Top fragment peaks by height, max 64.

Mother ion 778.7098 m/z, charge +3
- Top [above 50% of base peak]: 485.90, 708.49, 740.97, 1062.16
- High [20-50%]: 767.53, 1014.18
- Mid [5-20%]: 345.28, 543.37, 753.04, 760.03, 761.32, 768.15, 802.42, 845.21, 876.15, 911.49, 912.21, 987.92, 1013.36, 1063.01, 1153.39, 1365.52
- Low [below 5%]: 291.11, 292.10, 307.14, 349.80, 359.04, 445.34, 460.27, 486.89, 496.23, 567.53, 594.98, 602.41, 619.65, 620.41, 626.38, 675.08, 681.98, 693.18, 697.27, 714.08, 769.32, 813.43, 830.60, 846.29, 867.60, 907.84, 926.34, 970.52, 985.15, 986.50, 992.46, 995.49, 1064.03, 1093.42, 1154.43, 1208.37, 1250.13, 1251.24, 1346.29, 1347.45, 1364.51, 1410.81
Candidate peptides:
  NPPGFAFVE[Methyl]FEDPRDAADAVR [tentative, 45%]
  NPPGFAFVEFE[Methyl]DPRDAADAVR [tentative, 40%]
Organism: Homo sapiens | Observed mass: 2333.108 Da
Matched peaks (best match): b(3)-H2O+ at 291.11, y(3)+ at 345.28, y(9)++ at 485.90, y(10)++ at 543.37, y(6)+ at 602.41, y(19)+++ at 708.49, y(20)+++ at 740.97, y(13)++ at 753.04, y(14)++ or a(8)+ at 802.42, b(8)-NH3+ at 813.43, b(8)+ at 830.60, y(15)++ at 876.15, y(16)++ at 911.49, y(9)+ at 970.52, y(17)++ at 985.15, b(18)-H2O++ at 986.50, b(18)++ at 995.49, y(18)++ at 1013.36, y(19)++ at 1062.16, b(12)+ at 1364.51

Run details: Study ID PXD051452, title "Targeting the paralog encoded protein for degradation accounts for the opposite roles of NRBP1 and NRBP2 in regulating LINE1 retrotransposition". Species of origin: Homo sapiens. Conditions of this sample: strain: MCF-7; material: cells; extract: immunoprecipitate, in-gel trypsin digest. The proteins were cleaved with trypsin. Low-resolution MS/MS; allow 0.5 m/z on fragment masses.